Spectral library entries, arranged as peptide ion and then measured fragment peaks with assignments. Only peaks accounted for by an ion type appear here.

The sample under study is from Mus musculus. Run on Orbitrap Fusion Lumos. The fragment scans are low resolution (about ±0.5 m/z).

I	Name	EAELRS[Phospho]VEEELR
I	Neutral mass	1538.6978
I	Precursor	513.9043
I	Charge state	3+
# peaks
158.1 Th, 13 "y1-NH3"
175.1 Th, 81 "y1"
271.1 Th, 17 "y2-NH3"
288.2 Th, 95 "y2"
399.2 Th, 20 "y3-H2O"
417.2 Th, 65 "y3"
418.2 Th, 15 "y3 isotope"
528.2 Th, 25 "y4-H2O"
546.2 Th, 100 "y4"
547.2 Th, 38 "y4 isotope"
657.2 Th, 23 "y5-H2O or y11-H3PO4 2+"
675.2 Th, 31 "y5"
676.3 Th, 14 "y5 isotope"
767.3 Th, 18 "b7-H3PO4"
END
Match confidence: near certain

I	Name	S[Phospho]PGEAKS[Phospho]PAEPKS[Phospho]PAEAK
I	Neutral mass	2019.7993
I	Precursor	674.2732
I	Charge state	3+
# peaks
129.2 Th, 97 "y1-H2O"
147.1 Th, 38 "y1"
167.1 Th, 15 "b2-H3PO4"
218.2 Th, 87 "y2"
224.2 Th, 100 "b3-H3PO4"
226.2 Th, 38 "b4 2+"
347.2 Th, 16 "y3"
353.2 Th, 19 "b4-H3PO4"
424.2 Th, 15 "b5-H3PO4"
454.3 Th, 44 "y8 2+"
515.3 Th, 71 "y5"
516.2 Th, 17 "y5 isotope"
552.3 Th, 17 "b6-H3PO4"
584.3 Th, 31 "y6-H3PO4"
585.3 Th, 14 "y6-H3PO4 isotope"
603.1 Th, 39 "y11 2+"
621.2 Th, 20 "b12-H3PO4 2+"
637.5 Th, 16 "y12-H3PO4 2+"
682.3 Th, 19 "y6"
809.5 Th, 33 "y8-H3PO4"
902.6 Th, 24 "b16 2+"
907.4 Th, 25 "y8"
END
Match confidence: near certain

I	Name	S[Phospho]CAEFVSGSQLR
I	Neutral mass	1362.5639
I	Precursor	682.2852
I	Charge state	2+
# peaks
157.0 Th, 8 "y1-H2O"
173.1 Th, 10 "b2-H3PO4"
175.2 Th, 27 "y1"
244.1 Th, 7 "b3-H3PO4"
288.2 Th, 11 "y2"
373.1 Th, 9 "b4-H3PO4"
416.3 Th, 8 "y3"
503.2 Th, 8 "y4"
520.2 Th, 7 "b5-H3PO4"
560.3 Th, 30 "y5"
561.3 Th, 11 "y5 isotope"
630.3 Th, 7 "y6-NH3"
647.3 Th, 100 "y6"
648.3 Th, 35 "y6 isotope"
746.3 Th, 76 "y7"
747.4 Th, 29 "y7 isotope"
893.4 Th, 50 "y8"
894.4 Th, 25 "y8 isotope"
1022.5 Th, 12 "y9"
1023.4 Th, 7 "y9 isotope"
END
Match confidence: near certain